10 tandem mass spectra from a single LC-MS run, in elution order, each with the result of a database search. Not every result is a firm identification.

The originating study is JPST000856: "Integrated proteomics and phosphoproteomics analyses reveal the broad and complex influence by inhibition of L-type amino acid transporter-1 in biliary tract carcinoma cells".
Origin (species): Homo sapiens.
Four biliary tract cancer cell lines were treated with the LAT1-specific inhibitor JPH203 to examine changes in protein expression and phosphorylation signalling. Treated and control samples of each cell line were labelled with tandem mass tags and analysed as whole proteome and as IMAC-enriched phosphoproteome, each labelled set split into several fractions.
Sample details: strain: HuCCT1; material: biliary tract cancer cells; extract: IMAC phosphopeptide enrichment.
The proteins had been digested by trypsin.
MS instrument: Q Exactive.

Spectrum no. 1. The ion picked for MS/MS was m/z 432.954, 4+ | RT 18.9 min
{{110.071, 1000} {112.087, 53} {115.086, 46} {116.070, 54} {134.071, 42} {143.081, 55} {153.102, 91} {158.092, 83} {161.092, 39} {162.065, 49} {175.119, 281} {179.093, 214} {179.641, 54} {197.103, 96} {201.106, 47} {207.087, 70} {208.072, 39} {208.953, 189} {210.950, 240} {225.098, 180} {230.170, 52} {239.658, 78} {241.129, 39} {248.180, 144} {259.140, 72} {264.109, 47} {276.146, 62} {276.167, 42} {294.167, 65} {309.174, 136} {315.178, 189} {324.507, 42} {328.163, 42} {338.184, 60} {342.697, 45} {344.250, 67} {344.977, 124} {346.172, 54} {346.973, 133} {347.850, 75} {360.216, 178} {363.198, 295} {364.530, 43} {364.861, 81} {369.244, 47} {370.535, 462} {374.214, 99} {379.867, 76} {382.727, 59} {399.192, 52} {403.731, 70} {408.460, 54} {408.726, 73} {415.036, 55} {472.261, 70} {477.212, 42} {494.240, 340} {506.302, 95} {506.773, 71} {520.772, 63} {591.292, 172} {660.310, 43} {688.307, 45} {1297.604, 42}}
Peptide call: (+229.16)-RHSHSHS(+79.97)PMSTR (prob. 0.80); or (+229.16)-RHSHS(+79.97)HSPMSTR (prob. 0.15)
The peaks do not settle the modification site.
Labelled peaks (first sequence):
- 110.071: imm. H
- 494.240: y4+
- 363.198: y3+
- 175.119: y1+
- 225.098: internal HS
- 591.292: y5+
- 374.214: b4++
- 197.103: internal HS-CO
- 506.302: b2-NH3+
- 158.092: y1-NH3+
- 408.726: b5-H2O++
- 259.140: y2-NH3+
- 207.087: internal HS-H2O
- 520.772: b7-H3PO4++
- 346.172: y3-NH3+
- 408.460: p-H3PO4++++
- 112.087: imm. R-NH3
- 399.192: y7-H3PO4++
- 230.170: tag ion
- 660.310: y6-H3PO4+
- 477.212: y4-NH3+
- 276.167: y2+
- 324.507: b6+++

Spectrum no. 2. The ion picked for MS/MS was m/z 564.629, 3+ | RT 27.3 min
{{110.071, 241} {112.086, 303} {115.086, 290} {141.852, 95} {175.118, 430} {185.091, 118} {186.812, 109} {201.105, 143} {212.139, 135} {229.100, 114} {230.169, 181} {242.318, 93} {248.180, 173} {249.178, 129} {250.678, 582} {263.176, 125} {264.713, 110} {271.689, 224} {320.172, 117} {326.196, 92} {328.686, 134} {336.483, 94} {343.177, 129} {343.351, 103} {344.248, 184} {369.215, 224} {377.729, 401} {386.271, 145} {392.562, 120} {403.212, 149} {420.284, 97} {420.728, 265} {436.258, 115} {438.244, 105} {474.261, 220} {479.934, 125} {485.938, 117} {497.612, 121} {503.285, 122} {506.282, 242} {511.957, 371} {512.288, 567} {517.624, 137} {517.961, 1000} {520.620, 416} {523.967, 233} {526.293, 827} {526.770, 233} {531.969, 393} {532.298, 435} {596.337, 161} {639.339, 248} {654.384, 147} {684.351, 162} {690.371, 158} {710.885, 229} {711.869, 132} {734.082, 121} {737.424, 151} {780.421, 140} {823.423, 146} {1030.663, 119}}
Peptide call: (+229.16)-RRET(+79.97)PSPRPMR (prob. 0.98)
Labelled peaks:
- 175.118: y1+
- 377.729: b4-H3PO4++
- 531.969: p-H3PO4+++
- 112.086: imm. R-NH3
- 420.728: y7++
- 639.339: y5-NH3+
- 526.770: y9-H3PO4++
- 271.689: b2++
- 230.169: tag ion
- 403.212: y3+
- 654.384: b3-NH3+
- 823.423: y7-NH3+
- 386.271: b1+
- 328.686: y5++
- 263.176: b2-NH3++
- 320.172: y5-NH3++
- 438.244: internal PSPR

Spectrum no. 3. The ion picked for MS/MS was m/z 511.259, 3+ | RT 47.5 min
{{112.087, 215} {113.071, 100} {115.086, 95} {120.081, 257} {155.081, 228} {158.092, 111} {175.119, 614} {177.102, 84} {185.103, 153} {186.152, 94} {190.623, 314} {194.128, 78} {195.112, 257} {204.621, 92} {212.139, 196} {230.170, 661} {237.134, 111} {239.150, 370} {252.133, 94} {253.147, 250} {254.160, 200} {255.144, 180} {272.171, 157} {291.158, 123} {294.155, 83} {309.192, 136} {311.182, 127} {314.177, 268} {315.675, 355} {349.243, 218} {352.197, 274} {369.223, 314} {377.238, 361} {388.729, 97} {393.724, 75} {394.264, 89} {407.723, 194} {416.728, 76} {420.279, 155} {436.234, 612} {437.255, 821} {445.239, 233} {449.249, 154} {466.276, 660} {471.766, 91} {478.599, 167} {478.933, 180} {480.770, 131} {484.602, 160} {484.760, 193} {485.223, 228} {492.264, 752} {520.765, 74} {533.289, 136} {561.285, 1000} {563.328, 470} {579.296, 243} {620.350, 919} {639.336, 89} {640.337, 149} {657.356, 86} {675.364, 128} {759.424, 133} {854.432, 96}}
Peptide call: (+229.16)-FDS(+79.97)PRGPPPPR (prob. 0.99)
Labelled peaks:
- 561.285: b3-H3PO4+
- 620.350: y6+
- 437.255: y8++
- 492.264: b2+
- 230.170: tag ion
- 466.276: y4+
- 175.119: y1+
- 436.234: b6-H3PO4++
- 563.328: y5+
- 377.238: b1+
- 369.223: y3+
- 352.197: y3-NH3+
- 120.081: imm. F
- 195.112: internal PP
- 155.081: internal GP
- 485.223: b6++
- 349.243: a1+
- 112.087: imm. R-NH3
- 254.160: y2-H2O+
- 407.723: b5-H3PO4++
- 484.760: b7-H3PO4++
- 255.144: y2-NH3+
- 478.933: p-H3PO4+++ iso1
- 478.599: p-H3PO4+++
- 272.171: y2+
- 449.249: y4-NH3+
- 533.289: b8-H3PO4++
- 759.424: y7-NH3+
- 311.182: internal PRG
- 158.092: y1-NH3+
- 388.729: y7++
- 252.133: internal GPP
- 471.766: y9-H3PO4++

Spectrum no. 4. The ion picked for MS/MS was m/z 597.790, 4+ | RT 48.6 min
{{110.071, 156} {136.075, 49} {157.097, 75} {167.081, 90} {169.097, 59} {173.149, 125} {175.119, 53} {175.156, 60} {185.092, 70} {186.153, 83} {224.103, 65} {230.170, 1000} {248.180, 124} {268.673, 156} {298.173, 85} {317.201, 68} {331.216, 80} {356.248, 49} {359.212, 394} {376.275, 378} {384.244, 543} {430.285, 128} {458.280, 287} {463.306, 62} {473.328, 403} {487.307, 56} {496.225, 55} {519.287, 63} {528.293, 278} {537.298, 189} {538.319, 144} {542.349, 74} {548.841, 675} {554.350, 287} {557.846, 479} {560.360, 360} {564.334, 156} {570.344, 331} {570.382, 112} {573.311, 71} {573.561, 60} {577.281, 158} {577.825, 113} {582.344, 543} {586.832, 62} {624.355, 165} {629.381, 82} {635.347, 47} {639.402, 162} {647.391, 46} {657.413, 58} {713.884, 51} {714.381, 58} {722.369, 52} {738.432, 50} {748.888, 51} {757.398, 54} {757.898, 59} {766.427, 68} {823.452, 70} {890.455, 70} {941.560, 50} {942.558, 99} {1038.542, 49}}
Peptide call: (+229.16)-PGPTPSGTNVGSS(+79.97)GRS(+79.97)PSK(+229.16) (prob. 0.25); or (+229.16)-PGPTPSGTNVGS(+79.97)SGRS(+79.97)PSK(+229.16) (prob. 0.25); or (+229.16)-PGPTPSGT(+79.97)NVGS(+79.97)SGRSPSK(+229.16) (prob. 0.15); or (+229.16)-PGPTPSGT(+79.97)NVGSSGRS(+79.97)PSK(+229.16) (prob. 0.15)
The peaks do not settle the modification site.
Labelled peaks (first sequence):
- 230.170: tag ion
- 384.244: b2+
- 582.344: b4+
- 376.275: y1+
- 560.360: y3+
- 554.350: a4+
- 577.281: y9-H3PO4++
- 564.334: b4-H2O+
- 629.381: y4-H3PO4+
- 542.349: y3-H2O+
- 823.452: b7+
- 766.427: b6+
- 463.306: y2+
- 738.432: a6+
- 356.248: a2+
- 1038.542: b9+

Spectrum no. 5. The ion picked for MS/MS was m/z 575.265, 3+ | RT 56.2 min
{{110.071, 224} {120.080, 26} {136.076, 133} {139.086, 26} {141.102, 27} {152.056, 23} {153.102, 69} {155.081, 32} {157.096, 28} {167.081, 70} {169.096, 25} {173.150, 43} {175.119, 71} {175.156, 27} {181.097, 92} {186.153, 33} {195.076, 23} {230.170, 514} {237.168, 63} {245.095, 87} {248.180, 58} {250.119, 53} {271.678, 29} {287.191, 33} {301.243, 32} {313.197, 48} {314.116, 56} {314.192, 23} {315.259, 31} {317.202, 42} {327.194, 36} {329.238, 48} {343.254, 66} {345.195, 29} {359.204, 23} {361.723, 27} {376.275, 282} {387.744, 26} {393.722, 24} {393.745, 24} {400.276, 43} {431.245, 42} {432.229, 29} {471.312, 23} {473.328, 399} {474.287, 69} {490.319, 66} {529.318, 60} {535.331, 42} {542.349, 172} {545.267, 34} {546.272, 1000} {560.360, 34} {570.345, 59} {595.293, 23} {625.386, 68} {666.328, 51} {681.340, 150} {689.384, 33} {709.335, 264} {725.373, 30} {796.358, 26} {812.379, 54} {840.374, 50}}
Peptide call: (+229.16)-GSGDYMPM(+15.99)S(+79.97)PK(+229.16) (prob. 0.99)
Labelled peaks:
- 546.272: b4+
- 230.170: tag ion
- 473.328: y2+
- 376.275: y1+
- 709.335: b5+
- 542.349: y3-H3PO4+
- 681.340: a5+
- 136.076: imm. Y
- 245.095: internal PM(+15.99)
- 237.168: y2++
- 812.379: a6+
- 840.374: b6+
- 431.245: b3+
- 287.191: b1+
- 689.384: y4-H3PO4+
- 271.678: y3-H3PO4++
- 345.195: y4-H3PO4++
- 393.722: y5-H3PO4++

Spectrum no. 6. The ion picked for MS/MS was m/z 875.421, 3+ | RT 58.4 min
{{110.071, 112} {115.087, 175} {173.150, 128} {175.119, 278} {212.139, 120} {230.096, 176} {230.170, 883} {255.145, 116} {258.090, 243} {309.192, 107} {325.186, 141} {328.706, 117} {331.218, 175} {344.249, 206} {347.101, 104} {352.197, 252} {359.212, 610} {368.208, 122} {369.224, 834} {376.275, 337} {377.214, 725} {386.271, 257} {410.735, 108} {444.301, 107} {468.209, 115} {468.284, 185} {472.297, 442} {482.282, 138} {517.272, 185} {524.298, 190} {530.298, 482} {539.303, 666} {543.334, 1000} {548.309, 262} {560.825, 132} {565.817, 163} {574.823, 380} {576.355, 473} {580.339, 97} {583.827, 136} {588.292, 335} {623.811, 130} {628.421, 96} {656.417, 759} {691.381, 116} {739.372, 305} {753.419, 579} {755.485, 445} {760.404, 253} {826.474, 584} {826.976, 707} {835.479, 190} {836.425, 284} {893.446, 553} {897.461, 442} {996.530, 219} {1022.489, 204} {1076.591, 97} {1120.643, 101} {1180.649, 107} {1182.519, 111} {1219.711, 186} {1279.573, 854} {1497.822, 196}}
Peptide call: (+229.16)-RPGGSS(+79.97)PLNAVPC(+57.02)EGPPGSEPPR (prob. 0.85); or (+229.16)-RPGGS(+79.97)SPLNAVPC(+57.02)EGPPGSEPPR (prob. 0.10)
The peaks do not settle the modification site.
Labelled peaks (first sequence):
- 230.170: tag ion
- 1279.573: y12+
- 369.224: y3+
- 377.214: b6-H3PO4++
- 539.303: b9-H3PO4++
- 753.419: b6-H3PO4+
- 893.446: y9+
- 574.823: b10-H3PO4++
- 588.292: b9++
- 739.372: y7+
- 836.425: y8+
- 175.119: y1+
- 386.271: b1+
- 352.197: y3-NH3+
- 1022.489: y10+
- 325.186: internal PLN
- 482.282: b8-H3PO4++
- 623.811: b10++
- 255.145: y2-NH3+
- 468.209: internal PPGSE
- 1182.519: y11+
- 347.101: internal C(+57.02)EG
- 580.339: b4-NH3+

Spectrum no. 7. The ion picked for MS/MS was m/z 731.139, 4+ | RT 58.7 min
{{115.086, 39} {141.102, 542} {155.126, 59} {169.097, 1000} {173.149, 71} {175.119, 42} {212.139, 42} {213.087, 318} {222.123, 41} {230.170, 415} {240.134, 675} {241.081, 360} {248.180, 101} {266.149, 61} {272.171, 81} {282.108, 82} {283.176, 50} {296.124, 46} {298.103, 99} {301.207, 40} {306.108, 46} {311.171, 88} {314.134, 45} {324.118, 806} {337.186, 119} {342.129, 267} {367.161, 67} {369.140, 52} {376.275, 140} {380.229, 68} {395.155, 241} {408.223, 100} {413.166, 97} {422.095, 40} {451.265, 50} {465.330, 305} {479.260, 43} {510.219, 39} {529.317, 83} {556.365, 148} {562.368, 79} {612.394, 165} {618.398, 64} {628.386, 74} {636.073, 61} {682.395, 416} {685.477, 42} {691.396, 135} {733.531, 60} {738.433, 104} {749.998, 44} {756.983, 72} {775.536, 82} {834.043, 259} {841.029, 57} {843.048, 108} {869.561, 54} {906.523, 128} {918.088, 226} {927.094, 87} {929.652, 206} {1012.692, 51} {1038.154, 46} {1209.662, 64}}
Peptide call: (+42.01)-S(+79.97)ETAPAAPAAPAPAEK(+229.16)T(+79.97)PVK(+229.16)K(+229.16) (prob. 0.85); or (+42.01)-SET(+79.97)APAAPAAPAPAEK(+229.16)T(+79.97)PVK(+229.16)K(+229.16) (prob. 0.15)
The peaks do not settle the modification site.
Labelled peaks (first sequence):
- 240.134: internal APA
- 230.170: tag ion
- 241.081: b2-H3PO4+
- 465.330: y4++
- 342.129: b3-H3PO4+
- 834.043: y9-H3PO4++
- 918.088: y11-H3PO4++
- 929.652: y4+
- 376.275: y1+
- 337.186: internal PAAP
- 408.223: internal PAAPA
- 413.166: b4-H3PO4+
- 311.171: internal APAA
- 266.149: internal PAP
- 733.531: y2+
- 869.561: y10-H3PO4++
- 1012.692: y5-H3PO4+
- 749.998: y7-H3PO4++
- 479.260: internal PAAPAA
- 685.477: y6-H3PO4++
- 422.095: b3-H2O+
- 510.219: b5-H3PO4+

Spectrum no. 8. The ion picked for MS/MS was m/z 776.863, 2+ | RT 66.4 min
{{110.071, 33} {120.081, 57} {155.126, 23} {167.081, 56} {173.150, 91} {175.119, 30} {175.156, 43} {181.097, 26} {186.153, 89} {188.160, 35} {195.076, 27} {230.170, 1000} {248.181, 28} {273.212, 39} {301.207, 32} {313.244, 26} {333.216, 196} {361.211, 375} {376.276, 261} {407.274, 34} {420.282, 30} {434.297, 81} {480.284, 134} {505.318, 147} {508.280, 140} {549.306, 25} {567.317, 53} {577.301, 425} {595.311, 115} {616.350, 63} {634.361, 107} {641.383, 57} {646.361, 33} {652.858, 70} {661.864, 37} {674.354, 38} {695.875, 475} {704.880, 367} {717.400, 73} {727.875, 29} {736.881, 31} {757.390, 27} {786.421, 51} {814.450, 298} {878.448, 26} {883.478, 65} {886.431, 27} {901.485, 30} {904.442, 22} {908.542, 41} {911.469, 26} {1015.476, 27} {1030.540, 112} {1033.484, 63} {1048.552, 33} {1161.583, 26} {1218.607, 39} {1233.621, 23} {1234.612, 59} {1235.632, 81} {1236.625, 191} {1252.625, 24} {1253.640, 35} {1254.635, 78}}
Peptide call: (+229.16)-MFS(+79.97)PM(+15.99)EEK(+229.16) (prob. 0.99)
Labelled peaks:
- 230.170: tag ion
- 577.301: b3-H3PO4+
- 361.211: b1+
- 814.450: y5-CH4SO+
- 376.276: y1+
- 333.216: a1+
- 505.318: y2+
- 508.280: b2+
- 480.284: a2+
- 634.361: y3+
- 717.400: y4-CH4SO+
- 616.350: y3-H2O+
- 120.081: imm. F
- 674.354: b4-H3PO4+
- 727.875: p-H3PO4++
- 878.448: y5+

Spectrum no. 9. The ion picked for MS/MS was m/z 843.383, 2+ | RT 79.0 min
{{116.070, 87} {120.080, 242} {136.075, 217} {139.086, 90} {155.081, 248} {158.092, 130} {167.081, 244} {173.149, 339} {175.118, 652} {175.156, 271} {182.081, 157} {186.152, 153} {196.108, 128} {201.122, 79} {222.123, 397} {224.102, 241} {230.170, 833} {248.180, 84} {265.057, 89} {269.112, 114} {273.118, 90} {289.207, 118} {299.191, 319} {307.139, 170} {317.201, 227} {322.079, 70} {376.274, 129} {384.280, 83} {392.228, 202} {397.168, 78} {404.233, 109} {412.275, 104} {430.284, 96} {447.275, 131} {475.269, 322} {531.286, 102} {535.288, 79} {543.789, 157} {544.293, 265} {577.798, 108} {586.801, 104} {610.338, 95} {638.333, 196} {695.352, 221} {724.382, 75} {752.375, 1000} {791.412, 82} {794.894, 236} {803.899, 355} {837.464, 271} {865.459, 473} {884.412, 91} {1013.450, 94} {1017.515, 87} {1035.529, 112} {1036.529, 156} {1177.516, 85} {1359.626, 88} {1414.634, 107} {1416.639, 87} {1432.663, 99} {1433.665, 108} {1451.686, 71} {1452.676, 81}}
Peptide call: (+229.16)-S(+79.97)LYESFVSSSDR (prob. 0.80); or (+229.16)-SLY(+79.97)ESFVSSSDR (prob. 0.10)
The peaks do not settle the modification site.
Labelled peaks (first sequence):
- 230.170: tag ion
- 175.118: y1+
- 120.080: imm. F
- 136.075: imm. Y
- 158.092: y1-NH3+
- 412.275: b2-H3PO4+
- 1013.450: y9+
- 884.412: y8+
- 273.118: y2-NH3+
- 791.412: b5-H3PO4+
- 397.168: b1+

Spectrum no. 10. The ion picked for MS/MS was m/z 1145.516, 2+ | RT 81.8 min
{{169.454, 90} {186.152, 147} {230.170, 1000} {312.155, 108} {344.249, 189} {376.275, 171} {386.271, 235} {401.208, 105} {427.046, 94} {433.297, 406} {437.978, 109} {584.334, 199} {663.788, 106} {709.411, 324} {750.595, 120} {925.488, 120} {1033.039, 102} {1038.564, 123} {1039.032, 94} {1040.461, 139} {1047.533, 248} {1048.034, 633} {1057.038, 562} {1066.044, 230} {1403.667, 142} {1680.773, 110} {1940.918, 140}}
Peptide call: (+229.16)-RES(+79.97)C(+57.02)GS(+79.97)SVLTDFEGK(+229.16) (prob. 0.45); or (+229.16)-RES(+79.97)C(+57.02)GSS(+79.97)VLTDFEGK(+229.16) (prob. 0.40); or (+229.16)-RESC(+57.02)GS(+79.97)S(+79.97)VLTDFEGK(+229.16) (prob. 0.15)
The peaks do not settle the modification site.
Labelled peaks (first sequence):
- 230.170: tag ion
- 433.297: y2+
- 709.411: y4+
- 386.271: b1+
- 584.334: b3-H3PO4+
- 376.275: y1+
- 1038.564: y7+
- 925.488: y6+